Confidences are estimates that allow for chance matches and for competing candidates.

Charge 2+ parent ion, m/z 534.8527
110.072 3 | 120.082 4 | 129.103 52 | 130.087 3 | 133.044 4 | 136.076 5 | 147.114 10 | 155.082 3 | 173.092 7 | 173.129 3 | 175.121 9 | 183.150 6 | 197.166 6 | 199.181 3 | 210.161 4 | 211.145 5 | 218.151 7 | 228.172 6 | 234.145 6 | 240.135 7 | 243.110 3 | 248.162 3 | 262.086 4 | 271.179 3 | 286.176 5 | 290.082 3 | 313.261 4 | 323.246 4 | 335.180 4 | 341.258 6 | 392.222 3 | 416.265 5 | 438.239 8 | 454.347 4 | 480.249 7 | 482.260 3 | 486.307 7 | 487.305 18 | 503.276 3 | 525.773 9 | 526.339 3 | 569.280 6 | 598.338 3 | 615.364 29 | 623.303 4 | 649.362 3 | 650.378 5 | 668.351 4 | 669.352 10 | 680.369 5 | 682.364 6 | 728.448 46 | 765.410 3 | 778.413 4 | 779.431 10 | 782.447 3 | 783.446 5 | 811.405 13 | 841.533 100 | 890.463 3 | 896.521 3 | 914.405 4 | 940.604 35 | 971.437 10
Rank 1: KVILQAQIR
ID confidence: 99%
Modifications: none | Chemical formula: C48H89N15O12 | Calculated monoisotopic mass: 1067.6815 Da | Matched intensity: 49% | Cleavages seen: 7 of 8 | Observed mass: 1067.691 Da | Residues whose order the peaks leave open: Q7-I8
Peaks accounted for: 175.121 (y(1)); 416.265 (y(3)); 487.305 (y(4)); 615.364 (y(5)); 728.448 (y(6)); 841.533 (y(7)); 940.604 (y(8)); 228.172 (b(2)); 341.258 (b(3)); 454.347 (b(4)); 271.179 (y(2)-17); 598.338 (y(5)-17); 210.161 (b(2)-18); 211.145 (b(2)-17); 323.246 (b(3)-18); 313.261 (a(3)); 526.339 (precursor-17^2)

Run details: The protease here was trypsin. The spectra come from Orbitrap Fusion Lumos, and fragmentation was by HCD.